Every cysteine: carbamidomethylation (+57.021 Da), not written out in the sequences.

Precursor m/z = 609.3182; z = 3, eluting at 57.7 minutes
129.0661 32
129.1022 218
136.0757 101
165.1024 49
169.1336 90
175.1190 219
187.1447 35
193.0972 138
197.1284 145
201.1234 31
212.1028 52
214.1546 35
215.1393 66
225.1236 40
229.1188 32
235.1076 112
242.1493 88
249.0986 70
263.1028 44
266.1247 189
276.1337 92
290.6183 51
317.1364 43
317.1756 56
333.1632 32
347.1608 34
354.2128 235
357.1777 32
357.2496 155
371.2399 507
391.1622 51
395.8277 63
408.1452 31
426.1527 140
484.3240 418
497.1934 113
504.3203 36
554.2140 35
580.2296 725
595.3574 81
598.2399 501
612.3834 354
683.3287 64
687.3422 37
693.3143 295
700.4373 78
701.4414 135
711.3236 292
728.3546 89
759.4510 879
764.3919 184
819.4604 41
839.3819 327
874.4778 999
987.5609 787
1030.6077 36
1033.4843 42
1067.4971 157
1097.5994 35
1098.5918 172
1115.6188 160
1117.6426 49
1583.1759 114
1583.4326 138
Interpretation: HQCATIQLDFQLPVR (secure)
Modifications: only the fixed ones
Theoretical neutral mass: 1824.9305 Da
Intensity explained: 82%
Protein match: threonine--tRNA ligase (A0A5K4F761)
Species: Schistosoma mansoni
Order taken from the database: H1-Q2, P13-V14
Peak annotations:
int. PV-CO: 169.13
y1: 175.12
int. TI-CO: 187.14
int. PV: 197.13
int. LD-CO: 201.12
int. IQ-CO: 214.15
int. TI: 215.14
int. LD: 229.12
int. DF-CO: 235.11
int. IQ: 242.15
b4(2+): 249.10
int. DF: 263.10
b2: 266.12
int. FQ: 276.13
b5-H2O(2+): 290.62
b6-H2O(2+): 347.16
y3-NH3: 354.21
int. QLD: 357.18
y3: 371.24
int. DFQ: 391.16
b3-H2O: 408.15
b3: 426.15
y4: 484.32
b4: 497.19
b5-H2O: 580.23
y5-NH3: 595.36
b5: 598.24
y5: 612.38
a6: 683.33
b6-H2O: 693.31
b6: 711.32
b12(2+): 728.35
y6: 759.45
b7: 839.38
y7: 874.48
y8: 987.56
b9: 1067.50
y9-NH3: 1098.59
y9: 1115.62

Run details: The origin of the sample is Schistosoma mansoni. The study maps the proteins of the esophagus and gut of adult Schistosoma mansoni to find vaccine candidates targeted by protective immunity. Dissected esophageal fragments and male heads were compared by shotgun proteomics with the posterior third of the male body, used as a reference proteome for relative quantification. Experimental condition: material: esophageal fragment; time: adult, 45 days after mouse infection. The protein sample was treated with trypsin for digestion.